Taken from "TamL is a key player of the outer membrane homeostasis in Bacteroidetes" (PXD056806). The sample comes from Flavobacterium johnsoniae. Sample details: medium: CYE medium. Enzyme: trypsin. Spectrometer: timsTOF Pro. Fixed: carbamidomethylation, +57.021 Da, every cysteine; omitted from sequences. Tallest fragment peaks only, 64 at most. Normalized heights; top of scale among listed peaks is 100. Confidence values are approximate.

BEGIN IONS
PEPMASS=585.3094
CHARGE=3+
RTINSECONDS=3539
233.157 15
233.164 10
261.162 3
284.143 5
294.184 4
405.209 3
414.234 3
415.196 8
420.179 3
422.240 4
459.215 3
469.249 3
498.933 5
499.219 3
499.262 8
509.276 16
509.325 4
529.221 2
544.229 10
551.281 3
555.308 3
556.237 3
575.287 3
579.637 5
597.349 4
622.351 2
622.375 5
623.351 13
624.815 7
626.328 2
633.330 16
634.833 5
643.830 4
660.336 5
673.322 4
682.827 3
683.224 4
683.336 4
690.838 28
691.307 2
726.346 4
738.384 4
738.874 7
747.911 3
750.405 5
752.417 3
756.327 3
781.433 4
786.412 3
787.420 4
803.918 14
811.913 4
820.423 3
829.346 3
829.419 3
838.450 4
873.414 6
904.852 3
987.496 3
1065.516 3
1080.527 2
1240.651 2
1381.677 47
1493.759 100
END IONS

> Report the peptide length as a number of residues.
15 residues in total.

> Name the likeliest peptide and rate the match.
FLIN(+0.98)GKNESQLSQFK
Match probability: 0.99

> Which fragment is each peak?
a2 (233.164); b2 (261.162); y2 (294.184); y3-NH3 (405.209); internal IN(+0.98)GK (414.234); internal N(+0.98)GKN (415.196); y3 (422.240); y4 (509.276); parent-NH3³⁺ (579.637); y5 (622.351); y11-NH3²⁺ (624.815); y11²⁺ (633.330); y12²⁺ (690.838); y13-H2O²⁺ (738.384); y13-NH3²⁺ (738.874); y6 (750.405); y14²⁺ (803.918); y7-NH3 (820.423); b9-NH3 (987.496); y9 (1080.527); y13 (1493.759)

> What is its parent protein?
Multicopper oxidase, type 3 (Fjoh_3078, A5FFC4), residues 336 to 350.

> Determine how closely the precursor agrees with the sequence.
Theoretical m/z 585.3088; mass error +1.0 ppm.